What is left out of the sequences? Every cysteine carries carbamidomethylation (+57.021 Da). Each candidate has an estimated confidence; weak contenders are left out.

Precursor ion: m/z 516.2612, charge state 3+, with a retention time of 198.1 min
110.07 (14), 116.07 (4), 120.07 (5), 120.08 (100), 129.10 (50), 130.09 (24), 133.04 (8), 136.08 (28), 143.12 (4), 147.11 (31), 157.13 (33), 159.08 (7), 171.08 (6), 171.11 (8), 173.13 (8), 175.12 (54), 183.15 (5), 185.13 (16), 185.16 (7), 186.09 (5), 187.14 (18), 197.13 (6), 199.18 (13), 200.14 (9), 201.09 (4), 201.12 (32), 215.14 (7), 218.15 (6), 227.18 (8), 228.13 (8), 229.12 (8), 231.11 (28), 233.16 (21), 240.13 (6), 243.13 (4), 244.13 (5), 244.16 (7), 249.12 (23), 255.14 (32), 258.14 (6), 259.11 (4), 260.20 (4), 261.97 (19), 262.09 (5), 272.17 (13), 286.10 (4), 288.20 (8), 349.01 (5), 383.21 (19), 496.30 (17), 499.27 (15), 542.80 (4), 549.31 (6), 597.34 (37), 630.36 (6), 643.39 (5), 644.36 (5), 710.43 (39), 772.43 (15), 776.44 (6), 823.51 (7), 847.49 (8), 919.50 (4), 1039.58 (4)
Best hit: EFADCTILTIAHR [99%]
Elemental formula: C67H107N19O21S; Intensity explained: 35%; Bond coverage: 7 of 12
Peak annotations:
ion	m/z
Imm-H	110.07
Imm-F	120.08
Imm-C(cam)	133.04
y1	175.12
a2	249.12
b2-18	259.11
y3	383.21
y4	496.30
y9^2	542.80
y5	597.34
y6	710.43
y7	823.51

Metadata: The sample is from Trichoplax sp. H2. Conditions of this sample: material: whole animals. The digest was prepared with trypsin. Instrument = Q Exactive; fragmentation = HCD.